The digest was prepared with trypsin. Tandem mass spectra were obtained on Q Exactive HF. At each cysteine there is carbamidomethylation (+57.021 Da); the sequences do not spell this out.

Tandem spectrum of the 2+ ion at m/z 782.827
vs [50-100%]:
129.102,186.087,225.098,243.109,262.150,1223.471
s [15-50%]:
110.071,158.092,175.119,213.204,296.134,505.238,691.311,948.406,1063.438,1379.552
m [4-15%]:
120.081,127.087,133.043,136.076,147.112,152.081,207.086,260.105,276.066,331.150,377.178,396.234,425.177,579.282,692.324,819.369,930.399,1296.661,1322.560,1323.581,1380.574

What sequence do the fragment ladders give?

Precursor m/z = 782.827, charge = 2+, neutral mass = 1563.639 Da.

The y-ion series, read from the C-terminus, with a start of 19.018 (water plus a proton):
y1 175.119: +156.101 = R
y2 262.150: +87.031 = S
y3 377.178: +115.028 = D
y4 505.238: +128.060 = Q
y5 691.311: +186.073 = W
y6 819.369: +128.058 = Q
y7 948.406: +129.037 = E
y8 1063.438: +115.032 = D
y9 1223.471: +160.033 = C(+57.02)
y11 1379.552: +156.081 = possibly G + V (order not shown)
Spacing between the final y ion and MH+: 185.09 = possibly A + N, or G + Q (order not shown)

b ladder, read from the N-terminal end, beginning with a proton (1.007):
b2 186.087: +185.080 = possibly A + N, or G + Q (order not shown)
b3 243.109: +57.022 = G

From b 243.109, y 1223.471 and the neutral mass: 99.07 = V

Result: <185.080>GVCDEQWQDSR, incomplete where a mass is shown.

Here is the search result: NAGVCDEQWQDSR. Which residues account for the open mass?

NA weighs 185.080, for the gap of 185.080.
Peptide mass: 1563.637 Da (calculated).

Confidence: 99%
Annotated peaks:
175.119 y1
262.150 y2
377.178 y3
505.238 y4
691.311 y5
819.369 y6
948.406 y7
1063.438 y8
1223.471 y9
1322.560 y10
1379.552 y11
186.087 b2
243.109 b3
930.399 y7-H2O
225.098 b3-H2O
158.092 a2
260.105 internal VC
276.066 internal CD
133.043 immonium C(cam)